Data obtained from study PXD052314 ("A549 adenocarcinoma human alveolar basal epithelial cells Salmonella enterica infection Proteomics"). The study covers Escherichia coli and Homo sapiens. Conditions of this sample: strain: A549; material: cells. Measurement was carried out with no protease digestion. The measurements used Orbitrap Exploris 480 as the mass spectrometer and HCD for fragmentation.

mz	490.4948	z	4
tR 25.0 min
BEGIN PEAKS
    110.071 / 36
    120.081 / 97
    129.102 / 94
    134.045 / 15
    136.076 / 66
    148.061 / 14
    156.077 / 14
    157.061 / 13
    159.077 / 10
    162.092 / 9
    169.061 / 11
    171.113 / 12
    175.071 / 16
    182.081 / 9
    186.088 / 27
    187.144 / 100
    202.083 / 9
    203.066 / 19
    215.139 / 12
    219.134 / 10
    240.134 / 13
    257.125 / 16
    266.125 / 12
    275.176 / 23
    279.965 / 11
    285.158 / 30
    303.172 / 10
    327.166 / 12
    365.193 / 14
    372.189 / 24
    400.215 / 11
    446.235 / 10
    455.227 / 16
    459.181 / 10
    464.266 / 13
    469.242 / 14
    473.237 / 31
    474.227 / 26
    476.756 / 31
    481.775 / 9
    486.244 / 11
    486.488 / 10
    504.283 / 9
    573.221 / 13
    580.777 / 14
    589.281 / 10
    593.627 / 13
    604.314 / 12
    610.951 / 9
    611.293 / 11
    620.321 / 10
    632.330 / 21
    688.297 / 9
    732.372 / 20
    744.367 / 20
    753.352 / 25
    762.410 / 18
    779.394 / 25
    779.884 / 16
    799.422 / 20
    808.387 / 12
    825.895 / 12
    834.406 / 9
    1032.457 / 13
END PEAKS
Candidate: KSQGYRDGPGNPLRHNY, 0.90
Backbone bonds with an ion: 6 of 16; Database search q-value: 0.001; Protein: Ubiquitin carboxyl-terminal hydrolase 7 (USP7, Q93009); Organism: Homo sapiens; Measured neutral mass: 1957.950 Da; Residues the ladder does not order: S2-Q3, Y5-N11, P12-L13, R14-N16
Explained peaks: y1 at 182.081, y4 at 589.281, y6 at 799.422, y6(2+) at 400.215, y13(2+) at 779.884, y14(2+) at 808.387, y16(3+) at 610.951, b11(2+) at 580.777, y11-H2O(2+) at 611.293, b3-NH3 at 327.166, p-NH3(4+) at 486.244, Imm-H at 110.071, Imm-Y at 136.076